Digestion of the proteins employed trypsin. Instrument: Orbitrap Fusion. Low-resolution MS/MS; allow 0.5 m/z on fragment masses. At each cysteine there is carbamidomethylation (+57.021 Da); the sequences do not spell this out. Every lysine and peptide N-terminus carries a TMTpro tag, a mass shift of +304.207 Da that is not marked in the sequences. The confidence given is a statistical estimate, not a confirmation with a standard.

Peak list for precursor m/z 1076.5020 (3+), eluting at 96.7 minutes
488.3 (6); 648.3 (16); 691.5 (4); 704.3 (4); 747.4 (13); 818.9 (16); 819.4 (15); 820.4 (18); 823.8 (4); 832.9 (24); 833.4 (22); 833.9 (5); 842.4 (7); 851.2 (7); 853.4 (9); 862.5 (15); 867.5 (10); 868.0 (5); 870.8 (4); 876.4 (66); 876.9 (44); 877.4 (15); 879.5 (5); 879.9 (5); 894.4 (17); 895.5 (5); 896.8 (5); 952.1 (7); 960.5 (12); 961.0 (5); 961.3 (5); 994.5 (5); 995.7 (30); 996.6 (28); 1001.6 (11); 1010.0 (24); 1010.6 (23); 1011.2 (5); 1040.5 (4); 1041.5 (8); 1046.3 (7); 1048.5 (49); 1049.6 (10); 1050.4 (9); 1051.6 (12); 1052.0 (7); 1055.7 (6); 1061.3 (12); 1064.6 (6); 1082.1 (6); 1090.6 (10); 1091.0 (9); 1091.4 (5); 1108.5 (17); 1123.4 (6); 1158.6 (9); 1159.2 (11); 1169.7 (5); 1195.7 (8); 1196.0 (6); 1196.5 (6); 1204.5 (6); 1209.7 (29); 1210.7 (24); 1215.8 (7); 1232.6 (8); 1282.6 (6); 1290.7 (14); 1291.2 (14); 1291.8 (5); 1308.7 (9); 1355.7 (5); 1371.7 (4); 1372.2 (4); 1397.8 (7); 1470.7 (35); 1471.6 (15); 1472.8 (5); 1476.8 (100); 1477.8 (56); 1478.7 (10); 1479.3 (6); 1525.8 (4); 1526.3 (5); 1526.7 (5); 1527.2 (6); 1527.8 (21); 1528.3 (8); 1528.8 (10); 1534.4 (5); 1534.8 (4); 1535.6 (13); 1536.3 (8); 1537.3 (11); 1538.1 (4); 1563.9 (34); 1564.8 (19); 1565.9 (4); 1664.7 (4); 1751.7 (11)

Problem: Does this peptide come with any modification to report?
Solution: No, none to report.

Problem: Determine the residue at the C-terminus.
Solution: Arginine (R).

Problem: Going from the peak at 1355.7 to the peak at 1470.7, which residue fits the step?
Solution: A residue mass of 115.0, that of aspartate (D), matches the observed gap of 115.0.

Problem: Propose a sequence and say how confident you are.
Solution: EEAGELDFCDGHSPAVTITFVCPSER, 0.99

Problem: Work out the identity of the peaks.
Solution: [(1476.8, "y13"), (876.4, "b13^2"), (1477.8, "y13 isotope"), (1048.5, "b7"), (1470.7, "b10"), (1563.9, "y14"), (995.7, "y8"), (1209.7, "y10"), (1210.7, "y10 isotope"), (832.9, "b12^2"), (1010.0, "b16^2"), (1564.8, "y14 isotope"), (820.4, "b5"), (894.4, "y7"), (1108.5, "y9"), (648.3, "y5"), (1471.6, "b10 isotope"), (1290.7, "b21^2 or y11-H2O"), (747.4, "y6"), (960.5, "b15^2"), (1051.6, "b17-H2O^2"), (1751.7, "b13"), (867.5, "b13-H2O^2"), (1090.6, "y19^2 or y9-H2O"), (1049.6, "b7 isotope"), (1308.7, "y11"), (1158.6, "b19-H2O^2"), (1195.7, "b8"), (1397.8, "y25^2"), (851.2, "y15^2"), (488.3, "y4"), (1527.2, "b25^2"), (1355.7, "b9"), (879.5, "y16^2"), (895.5, "y7 isotope"), (691.5, "b4"), (1664.7, "b12")]